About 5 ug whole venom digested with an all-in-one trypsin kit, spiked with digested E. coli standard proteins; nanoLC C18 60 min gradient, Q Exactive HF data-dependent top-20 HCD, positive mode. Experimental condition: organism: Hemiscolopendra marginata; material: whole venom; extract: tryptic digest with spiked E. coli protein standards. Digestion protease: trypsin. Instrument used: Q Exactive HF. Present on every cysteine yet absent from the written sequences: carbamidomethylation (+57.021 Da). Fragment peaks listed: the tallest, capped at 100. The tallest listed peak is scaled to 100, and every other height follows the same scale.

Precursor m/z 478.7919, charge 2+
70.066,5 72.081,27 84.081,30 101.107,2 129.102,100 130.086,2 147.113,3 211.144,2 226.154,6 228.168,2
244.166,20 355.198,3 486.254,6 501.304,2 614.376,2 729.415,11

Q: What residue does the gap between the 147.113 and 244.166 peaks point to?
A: The interval measures 97.053 and matches proline (P), residue mass 97.053.

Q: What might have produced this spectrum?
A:
  VKDLKEPK (secure, 99%)

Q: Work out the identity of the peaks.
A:
ion	m/z
y1	147.11
y2	244.17
y4	501.30
y6	729.42
b2	228.17
y1-18	129.10
y1-17	130.09
y2-18	226.15
y3-18	355.20
b2-17	211.14
int(DLKE)	486.25
immonium P	70.07
immonium V	72.08
immonium K-17	84.08
immonium K	101.11